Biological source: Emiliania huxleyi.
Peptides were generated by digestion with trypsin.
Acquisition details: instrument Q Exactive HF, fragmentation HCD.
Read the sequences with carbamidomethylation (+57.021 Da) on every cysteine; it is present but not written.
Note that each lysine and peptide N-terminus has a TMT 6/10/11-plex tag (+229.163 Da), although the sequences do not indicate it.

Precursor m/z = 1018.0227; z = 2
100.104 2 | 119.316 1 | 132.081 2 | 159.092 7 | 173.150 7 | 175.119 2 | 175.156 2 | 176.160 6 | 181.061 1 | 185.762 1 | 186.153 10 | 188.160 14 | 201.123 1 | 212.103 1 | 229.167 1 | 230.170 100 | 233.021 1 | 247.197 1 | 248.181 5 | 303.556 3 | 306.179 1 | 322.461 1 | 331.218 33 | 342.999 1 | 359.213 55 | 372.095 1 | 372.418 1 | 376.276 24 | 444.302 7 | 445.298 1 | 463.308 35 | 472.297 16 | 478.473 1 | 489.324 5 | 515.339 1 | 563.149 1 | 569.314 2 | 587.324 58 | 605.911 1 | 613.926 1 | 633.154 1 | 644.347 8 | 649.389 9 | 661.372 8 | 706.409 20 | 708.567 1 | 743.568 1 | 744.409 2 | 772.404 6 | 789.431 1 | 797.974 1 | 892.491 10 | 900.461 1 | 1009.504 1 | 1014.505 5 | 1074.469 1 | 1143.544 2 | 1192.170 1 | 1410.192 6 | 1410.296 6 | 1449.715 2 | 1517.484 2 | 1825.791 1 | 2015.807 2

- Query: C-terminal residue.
  Lysine, K.

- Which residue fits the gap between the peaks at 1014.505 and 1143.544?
  Gap of 129.039 observed, consistent with residue mass 129.043 for glutamate (E).

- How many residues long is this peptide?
  13 residues in total.

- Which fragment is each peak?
  376.276 (y1+); 463.308 (y2+); 649.389 (y3+); 706.409 (y4+); 892.491 (y5+); 359.213 (b1+); 472.297 (b2+); 587.324 (b3+); 644.347 (b4+); 772.404 (b5+); 900.461 (b6+); 1014.505 (b7+); 1143.544 (b8+); 445.298 (y2-H2O+); 569.314 (b3-H2O+); 331.218 (a1+); 444.302 (a2+); 744.409 (a5+); 1009.504 (parent-NH3++); 159.092 (Imm-W); 230.170 (whole tag)

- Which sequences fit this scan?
  ELDGQQNEWGWSK
Assignment confidence: 99%

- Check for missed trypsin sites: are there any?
  None.

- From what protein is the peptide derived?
  phosphopyruvate hydratase (EMIHUDRAFT_420746, R1DW82), residues 147 to 159; it is shared, with other genes numbering 1.

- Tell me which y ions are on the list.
  y1, y2, y3, y4 and y5.